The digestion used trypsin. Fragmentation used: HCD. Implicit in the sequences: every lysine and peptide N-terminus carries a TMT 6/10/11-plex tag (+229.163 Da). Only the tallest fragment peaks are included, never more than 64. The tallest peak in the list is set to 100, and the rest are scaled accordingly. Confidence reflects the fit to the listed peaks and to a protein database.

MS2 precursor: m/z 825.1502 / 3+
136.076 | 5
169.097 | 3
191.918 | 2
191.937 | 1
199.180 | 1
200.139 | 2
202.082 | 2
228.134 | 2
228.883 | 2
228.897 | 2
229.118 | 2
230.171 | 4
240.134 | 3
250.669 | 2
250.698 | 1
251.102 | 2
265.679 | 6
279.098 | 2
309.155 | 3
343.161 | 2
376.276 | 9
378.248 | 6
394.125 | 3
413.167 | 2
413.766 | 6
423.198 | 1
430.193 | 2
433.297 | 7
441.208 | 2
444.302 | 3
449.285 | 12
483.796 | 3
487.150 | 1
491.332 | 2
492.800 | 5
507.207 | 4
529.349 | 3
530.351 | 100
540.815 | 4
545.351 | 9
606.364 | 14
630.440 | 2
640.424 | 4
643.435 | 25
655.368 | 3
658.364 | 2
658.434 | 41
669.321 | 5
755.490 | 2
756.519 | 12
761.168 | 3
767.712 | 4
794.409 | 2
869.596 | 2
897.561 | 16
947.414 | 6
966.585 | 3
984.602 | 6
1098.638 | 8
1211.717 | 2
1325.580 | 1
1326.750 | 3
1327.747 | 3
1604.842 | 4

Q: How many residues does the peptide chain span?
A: Length: 19 residues.

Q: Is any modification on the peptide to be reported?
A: None.

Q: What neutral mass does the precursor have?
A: Neutral mass = 3 × (m/z − 1.00728) = 2472.429 Da.

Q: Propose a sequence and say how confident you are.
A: TLTLPAASNIDYDIIIPGK (99%)

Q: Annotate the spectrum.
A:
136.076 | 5 imm(Y)
169.097 | 3 int. PA
191.918 | 2 none
191.937 | 1 none
199.180 | 1 none
200.139 | 2 int. NI-CO
202.082 | 2 int. SN
228.134 | 2 int. NI
228.883 | 2 none
228.897 | 2 none
229.118 | 2 int. ID
230.171 | 4 cleaved tag
240.134 | 3 int. PAA
250.669 | 2 none
250.698 | 1 none
251.102 | 2 int. DY-CO
265.679 | 6 y3^2+
279.098 | 2 int. DY
309.155 | 3 none
343.161 | 2 int. NID
376.276 | 9 y1
378.248 | 6 none
394.125 | 3 int. DYD
413.167 | 2 none
413.766 | 6 none
423.198 | 1 none
430.193 | 2 int. SNID
433.297 | 7 y2
441.208 | 2 int. PAASN
444.302 | 3 b2
449.285 | 12 none
483.796 | 3 none
487.150 | 1 none
491.332 | 2 none
492.800 | 5 none
507.207 | 4 int. IDYD
529.349 | 3 none
530.351 | 100 y3
540.815 | 4 none
545.351 | 9 b3
606.364 | 14 none
630.440 | 2 a4
640.424 | 4 b4-H2O
643.435 | 25 y4
655.368 | 3 none
658.364 | 2 none
658.434 | 41 b4
669.321 | 5 none
755.490 | 2 b5
756.519 | 12 y5
761.168 | 3 none
767.712 | 4 none
794.409 | 2 none
869.596 | 2 y6
897.561 | 16 b7
947.414 | 6 none
966.585 | 3 b8-H2O
984.602 | 6 b8
1098.638 | 8 b9
1211.717 | 2 b10
1325.580 | 1 none
1326.750 | 3 b11
1327.747 | 3 b11 13C
1604.842 | 4 b13

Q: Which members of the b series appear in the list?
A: b2, b3, b4, b5, b7, b8, b9, b10, b11 and b13.

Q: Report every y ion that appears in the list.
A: y1, y2, y3, y4, y5 and y6.

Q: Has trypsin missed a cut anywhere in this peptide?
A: None present.

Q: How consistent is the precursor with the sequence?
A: Taking 825.1488 as the calculated m/z, the error equals +1.7 ppm.